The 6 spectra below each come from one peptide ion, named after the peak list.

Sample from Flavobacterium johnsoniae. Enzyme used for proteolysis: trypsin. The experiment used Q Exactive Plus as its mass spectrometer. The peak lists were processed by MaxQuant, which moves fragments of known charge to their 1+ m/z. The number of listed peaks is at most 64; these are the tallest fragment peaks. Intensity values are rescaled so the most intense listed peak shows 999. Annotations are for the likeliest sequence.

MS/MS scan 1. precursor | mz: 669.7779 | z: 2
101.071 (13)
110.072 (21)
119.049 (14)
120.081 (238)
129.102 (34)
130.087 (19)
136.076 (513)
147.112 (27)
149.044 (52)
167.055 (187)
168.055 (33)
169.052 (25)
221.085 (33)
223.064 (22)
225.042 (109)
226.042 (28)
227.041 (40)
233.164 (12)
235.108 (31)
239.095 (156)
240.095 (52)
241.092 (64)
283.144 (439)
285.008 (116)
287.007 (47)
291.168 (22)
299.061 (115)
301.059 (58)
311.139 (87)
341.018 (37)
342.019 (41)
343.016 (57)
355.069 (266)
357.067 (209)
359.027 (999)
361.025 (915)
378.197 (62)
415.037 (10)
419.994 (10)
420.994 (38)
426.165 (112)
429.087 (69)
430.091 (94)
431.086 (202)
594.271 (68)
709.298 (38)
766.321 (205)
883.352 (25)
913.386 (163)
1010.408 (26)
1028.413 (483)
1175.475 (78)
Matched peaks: 147.112 = y1 +K; 291.168 = y3 +GS; 378.197 = y4 +S; 594.271 = y6 +SE; 709.298 = y7 +D; 766.321 = y8 +G; 913.386 = y9 +F; 1028.413 = y10 +D; 1175.475 = y11 +F; 311.139 = b2 +YF; 426.165 = b3 +D; 129.102 = y1-18; 130.087 = y1-17; 1010.408 = y10-18; 283.144 = a2; 120.081 = imm F; 136.076 = imm Y
Suggested sequence: YFDFGDSESGSK
ID confidence: very high, 99%
Precursor error: +0.1 ppm | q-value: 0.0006 | Neutral mass: 1337.541 Da

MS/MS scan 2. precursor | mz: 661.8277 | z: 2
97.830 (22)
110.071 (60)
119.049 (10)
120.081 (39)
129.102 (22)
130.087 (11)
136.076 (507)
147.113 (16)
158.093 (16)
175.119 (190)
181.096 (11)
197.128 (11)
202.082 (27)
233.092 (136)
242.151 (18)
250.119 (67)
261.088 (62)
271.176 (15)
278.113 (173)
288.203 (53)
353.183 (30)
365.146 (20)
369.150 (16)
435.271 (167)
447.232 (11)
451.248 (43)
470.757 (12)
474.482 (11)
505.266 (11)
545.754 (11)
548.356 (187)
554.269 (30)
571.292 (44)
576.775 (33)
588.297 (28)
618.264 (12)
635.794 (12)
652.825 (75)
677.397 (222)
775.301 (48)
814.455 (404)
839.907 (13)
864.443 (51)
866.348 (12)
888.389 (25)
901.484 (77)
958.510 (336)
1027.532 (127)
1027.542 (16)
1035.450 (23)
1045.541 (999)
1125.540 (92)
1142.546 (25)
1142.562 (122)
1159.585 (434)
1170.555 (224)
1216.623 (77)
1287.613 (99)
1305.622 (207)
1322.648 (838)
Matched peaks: 175.119 = y1 +R; 288.203 = y2 +L; 435.271 = y3 +F; 548.356 = y4 +I; 677.397 = y5 +E; 814.455 = y6 +H; 901.484 = y7 +S; 451.248 = y7^2; 958.510 = y8 +G; 1045.541 = y9 +S; 1159.585 = y10 +N; 278.113 = b2 +YN; 365.146 = b3 +S; 775.301 = b7; 888.389 = b8 +I; 1035.450 = b9 +F; 158.093 = y1-17; 271.176 = y2-17; 470.757 = y8-18^2; 1027.532 = y9-18; 1142.562 = y10-17; 571.292 = y10-18^2; 261.088 = b2-17; 250.119 = a2; 652.825 = precursor-18^2; 1322.648 = precursor; 202.082 = NS internal; 369.150 = SGSH internal; 110.071 = imm H; 120.081 = imm F; 136.076 = imm Y
Suggested sequence: YNSGSHEIFLR
ID confidence: very high, 99%
Precursor error: -0.5 ppm | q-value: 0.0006 | Neutral mass: 1321.641 Da

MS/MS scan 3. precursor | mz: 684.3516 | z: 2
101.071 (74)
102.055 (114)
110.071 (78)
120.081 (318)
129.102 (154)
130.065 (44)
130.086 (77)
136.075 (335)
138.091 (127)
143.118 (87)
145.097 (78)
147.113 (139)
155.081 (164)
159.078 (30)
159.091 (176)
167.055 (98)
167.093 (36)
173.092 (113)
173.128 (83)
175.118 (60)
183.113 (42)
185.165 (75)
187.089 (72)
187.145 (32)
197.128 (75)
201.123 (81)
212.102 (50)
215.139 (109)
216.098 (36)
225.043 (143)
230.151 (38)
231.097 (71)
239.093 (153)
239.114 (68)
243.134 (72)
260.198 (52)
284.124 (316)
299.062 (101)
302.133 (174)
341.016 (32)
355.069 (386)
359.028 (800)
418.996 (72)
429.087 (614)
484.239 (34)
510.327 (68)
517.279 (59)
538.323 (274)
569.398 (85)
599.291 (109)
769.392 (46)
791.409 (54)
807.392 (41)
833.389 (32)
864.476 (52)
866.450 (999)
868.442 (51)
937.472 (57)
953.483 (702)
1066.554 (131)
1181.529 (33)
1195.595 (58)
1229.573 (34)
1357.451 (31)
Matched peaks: 175.118 = y1 +R; 599.291 = y4 +FNY; 769.392 = y6 +GI; 866.450 = y7 +P; 953.483 = y8 +S; 1066.554 = y9 +I; 1195.595 = y10 +E; 173.092 = b2 +AT; 302.133 = b3 +E; 155.081 = b2-18; 284.124 = b3-18; 484.239 = b5-18; 145.097 = a2; 173.128 = IS-28 internal; 183.113 = IS-18 internal; 201.123 = IS internal; 215.139 = EI-28 internal; 231.097 = TE internal; 243.134 = EI internal; 102.055 = imm E; 120.081 = imm F; 136.075 = imm Y
Suggested sequence: ATEISPGIFNYR
ID confidence: very high, 99%
Precursor error: +0.4 ppm | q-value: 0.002 | Protein: Gliding motility-associated C-terminal domain-containing protein (SAMN05444388_102306, A0A1M5IYK5) | Position in protein: 913-924 | Protein's organism: Flavobacterium johnsoniae | Neutral mass: 1366.689 Da

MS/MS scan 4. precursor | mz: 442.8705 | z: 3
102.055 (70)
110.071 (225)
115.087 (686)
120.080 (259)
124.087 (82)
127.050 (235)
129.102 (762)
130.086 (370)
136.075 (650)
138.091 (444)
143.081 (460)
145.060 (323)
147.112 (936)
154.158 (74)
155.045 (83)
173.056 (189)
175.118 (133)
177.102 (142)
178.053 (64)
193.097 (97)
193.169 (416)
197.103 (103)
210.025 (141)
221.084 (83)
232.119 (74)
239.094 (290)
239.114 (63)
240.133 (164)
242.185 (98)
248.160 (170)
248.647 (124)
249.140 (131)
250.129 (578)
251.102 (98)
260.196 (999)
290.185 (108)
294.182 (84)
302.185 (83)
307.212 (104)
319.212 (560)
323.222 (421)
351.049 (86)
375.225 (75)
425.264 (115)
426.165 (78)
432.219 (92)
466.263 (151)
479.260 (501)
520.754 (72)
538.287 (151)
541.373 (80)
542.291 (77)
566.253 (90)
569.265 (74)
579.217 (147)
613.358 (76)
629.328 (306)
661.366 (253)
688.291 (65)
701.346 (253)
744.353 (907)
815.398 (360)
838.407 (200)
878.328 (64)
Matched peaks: 147.112 = y1 +K; 260.196 = y2 +I; 375.225 = y3 +D; 538.287 = y4 +Y; 701.346 = y5 +Y; 838.407 = y6 +H; 520.754 = y8^2 +TT; 173.056 = b2 +DG; 129.102 = y1-18; 130.086 = y1-17; 242.185 = y2-18; 569.265 = y9-17^2; 155.045 = b2-18; 145.060 = a2; 579.217 = HYYD internal; 110.071 = imm H; 136.075 = imm Y
Suggested sequence: DGNTTHYYDIK
ID confidence: very high, 99%
Precursor error: +0.7 ppm | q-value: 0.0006 | Protein: Predicted Zn-dependent peptidase (SAMN05444388_101391, A0A1M5GG65) | Position in protein: 606-616 | Protein's organism: Flavobacterium johnsoniae | Neutral mass: 1325.590 Da

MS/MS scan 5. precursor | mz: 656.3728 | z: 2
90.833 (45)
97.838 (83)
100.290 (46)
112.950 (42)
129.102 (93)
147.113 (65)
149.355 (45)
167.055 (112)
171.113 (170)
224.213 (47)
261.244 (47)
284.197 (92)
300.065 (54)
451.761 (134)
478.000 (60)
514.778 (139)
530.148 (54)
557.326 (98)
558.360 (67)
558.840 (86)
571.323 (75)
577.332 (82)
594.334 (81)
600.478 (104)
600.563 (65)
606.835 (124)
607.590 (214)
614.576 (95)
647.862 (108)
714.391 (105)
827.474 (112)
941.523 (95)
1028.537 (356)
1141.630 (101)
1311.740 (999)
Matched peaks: 147.113 = y1 +K; 577.332 = y5; 714.391 = y6 +H; 827.474 = y7 +L; 941.523 = y8 +N; 1028.537 = y9 +S; 514.778 = y9^2; 1141.630 = y10 +I; 571.323 = y10^2; 606.835 = y11^2 +A; 171.113 = b2 +VA; 284.197 = b3 +I; 129.102 = y1-18; 647.862 = precursor-17^2; 1311.740 = precursor
Suggested sequence: VAISNLHSNTKK
ID confidence: very high, 99%
Precursor error: +0.3 ppm | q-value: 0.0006 | Neutral mass: 1310.731 Da

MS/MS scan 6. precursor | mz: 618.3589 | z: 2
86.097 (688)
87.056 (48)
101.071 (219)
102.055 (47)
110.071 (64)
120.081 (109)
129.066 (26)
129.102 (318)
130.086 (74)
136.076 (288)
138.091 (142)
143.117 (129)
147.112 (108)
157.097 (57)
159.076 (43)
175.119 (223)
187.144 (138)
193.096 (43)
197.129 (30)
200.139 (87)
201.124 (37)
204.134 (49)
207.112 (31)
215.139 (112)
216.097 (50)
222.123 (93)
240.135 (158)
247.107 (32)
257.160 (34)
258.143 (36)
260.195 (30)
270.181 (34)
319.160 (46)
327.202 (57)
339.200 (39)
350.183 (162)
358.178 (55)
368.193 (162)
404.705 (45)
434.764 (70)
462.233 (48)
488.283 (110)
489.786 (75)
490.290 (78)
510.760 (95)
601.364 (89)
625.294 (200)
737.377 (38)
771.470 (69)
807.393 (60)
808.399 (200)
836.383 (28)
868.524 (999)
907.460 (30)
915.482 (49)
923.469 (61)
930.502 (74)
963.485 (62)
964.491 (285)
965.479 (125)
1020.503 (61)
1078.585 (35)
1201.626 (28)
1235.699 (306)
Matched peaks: 175.119 = y1 +R; 488.283 = y4 +VVD; 601.364 = y5 +I; 771.470 = y7 +GL; 868.524 = y8 +P; 434.764 = y8^2; 240.135 = b2 +[-17.0265]-QK; 368.193 = b3 +Q; 489.786 = y9-18^2; 222.123 = b2-18; 350.183 = b3-18; 257.160 = KQ internal; 86.097 = imm L/I; 101.071 = imm Q; 490.290 = y9-18^2 13C
Suggested sequence: [-17.0265]-QKQPGLIVVDR
ID confidence: very high, 99%
Precursor error: -0.1 ppm | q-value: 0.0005 | Protein: alpha-L-fucosidase (BKM63_11305, A0A1J7C937) | Position in protein: 288-298 | Protein's organism: Flavobacterium johnsoniae | Neutral mass: 1234.703 Da